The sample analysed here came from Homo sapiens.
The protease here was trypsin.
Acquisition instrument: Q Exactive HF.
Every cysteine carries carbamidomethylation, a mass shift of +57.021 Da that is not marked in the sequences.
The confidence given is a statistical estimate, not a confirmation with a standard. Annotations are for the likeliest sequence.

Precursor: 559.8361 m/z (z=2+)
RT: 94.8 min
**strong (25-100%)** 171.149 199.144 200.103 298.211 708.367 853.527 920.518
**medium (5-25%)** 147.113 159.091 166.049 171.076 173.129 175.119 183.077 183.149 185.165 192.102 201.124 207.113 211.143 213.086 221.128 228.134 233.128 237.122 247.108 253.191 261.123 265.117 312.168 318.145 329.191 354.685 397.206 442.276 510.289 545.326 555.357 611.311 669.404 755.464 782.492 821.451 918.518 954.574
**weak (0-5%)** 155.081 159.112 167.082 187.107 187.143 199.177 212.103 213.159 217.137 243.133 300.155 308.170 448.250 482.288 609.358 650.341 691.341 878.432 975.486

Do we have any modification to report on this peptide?
The answer is no.

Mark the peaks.
y1 at 175.119, y4 at 448.250, y5 at 611.311, y6 at 708.367, y6(2+) at 354.685, y7 at 821.451, y8 at 920.518, b2 at 199.144, b3 at 298.211, y6-NH3 at 691.341, a2 at 171.149, internal VS-CO at 159.112, internal IP-CO at 183.149, internal VI-CO at 185.165, internal VS at 187.107, internal IP at 211.143, internal VI at 213.159, internal PY-CO at 233.128, internal PY at 261.123

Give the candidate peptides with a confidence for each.
* VVVIPYVSSR, probability 90%

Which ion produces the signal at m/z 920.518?
The ion y8 gives the peak at m/z 920.518; it corresponds to the last 8 residues (VIPYVSSR), charge 1+.

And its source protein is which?
Acetoacetyl-CoA synthetase (AACS, Q86V21), residues 236 to 245.

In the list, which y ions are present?
y1, y4, y5, y6, y7 and y8.

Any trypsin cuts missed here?
It has none.